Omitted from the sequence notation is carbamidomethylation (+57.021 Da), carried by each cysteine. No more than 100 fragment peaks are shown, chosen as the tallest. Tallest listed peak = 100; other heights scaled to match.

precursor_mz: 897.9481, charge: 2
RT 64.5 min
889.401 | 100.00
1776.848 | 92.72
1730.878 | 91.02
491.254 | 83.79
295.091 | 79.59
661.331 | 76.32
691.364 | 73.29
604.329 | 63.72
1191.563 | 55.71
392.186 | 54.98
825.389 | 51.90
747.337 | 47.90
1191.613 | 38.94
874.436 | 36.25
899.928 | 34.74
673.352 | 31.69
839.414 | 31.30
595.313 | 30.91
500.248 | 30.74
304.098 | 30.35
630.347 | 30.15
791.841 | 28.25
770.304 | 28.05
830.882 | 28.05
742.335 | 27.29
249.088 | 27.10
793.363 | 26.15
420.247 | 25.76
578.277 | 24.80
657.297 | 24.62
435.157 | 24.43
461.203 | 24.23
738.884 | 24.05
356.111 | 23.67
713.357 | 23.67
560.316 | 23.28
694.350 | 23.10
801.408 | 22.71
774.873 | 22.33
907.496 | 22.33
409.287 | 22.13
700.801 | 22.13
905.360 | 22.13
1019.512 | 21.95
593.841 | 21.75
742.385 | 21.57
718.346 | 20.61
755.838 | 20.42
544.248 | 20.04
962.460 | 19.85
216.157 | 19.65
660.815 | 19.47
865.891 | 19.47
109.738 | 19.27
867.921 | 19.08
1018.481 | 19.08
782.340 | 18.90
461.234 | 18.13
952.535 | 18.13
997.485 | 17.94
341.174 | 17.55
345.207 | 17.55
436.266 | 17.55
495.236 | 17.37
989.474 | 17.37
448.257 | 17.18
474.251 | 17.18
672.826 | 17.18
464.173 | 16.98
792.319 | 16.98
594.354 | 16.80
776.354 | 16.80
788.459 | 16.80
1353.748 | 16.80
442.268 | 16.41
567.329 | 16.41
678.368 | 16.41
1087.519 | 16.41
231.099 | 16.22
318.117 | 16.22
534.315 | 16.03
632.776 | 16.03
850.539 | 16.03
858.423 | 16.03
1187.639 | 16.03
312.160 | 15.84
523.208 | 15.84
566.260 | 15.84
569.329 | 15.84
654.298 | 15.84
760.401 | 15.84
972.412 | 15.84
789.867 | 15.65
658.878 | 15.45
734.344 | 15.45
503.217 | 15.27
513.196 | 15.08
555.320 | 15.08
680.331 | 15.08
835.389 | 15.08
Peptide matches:
1. VLYDISSKPPATVEM(ox)E: probable
Mods: oxidation on M15
Molecular formula: C79H127N17O28S
Theoretical neutral mass: 1793.8757 Da
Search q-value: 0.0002
Protein match: GMP synthase [glutamine-hydrolyzing] (gua2, Q9P772)
Location: 524-539
Protein's organism: Schizosaccharomyces pombe
Observed mass: 1793.882 Da
Interpreted peaks: 231.099 y2-CH4SO; 295.091 y2; 392.186 internal LYD; 491.254 b4; 500.248 y9-H2O(2+); 523.208 y4; 544.248 y10-NH3(2+); 595.313 internal PPATVE; 604.329 b5; 673.352 b6-H2O; 691.364 b6; 742.385 b14-NH3(2+); 760.401 b7-H2O; 839.414 y15-H2O(2+); 889.401 y8; 1191.563 y11; 1353.748 b13-H2O

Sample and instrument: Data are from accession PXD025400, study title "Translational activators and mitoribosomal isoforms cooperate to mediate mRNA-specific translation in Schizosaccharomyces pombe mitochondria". Sampled organism(s): Schizosaccharomyces pombe 927. Sample conditions: material: mitochondria; extract: anti-cMyc immunoprecipitate. Proteolysis was carried out with trypsin. Analysis was carried out on timsTOF Pro.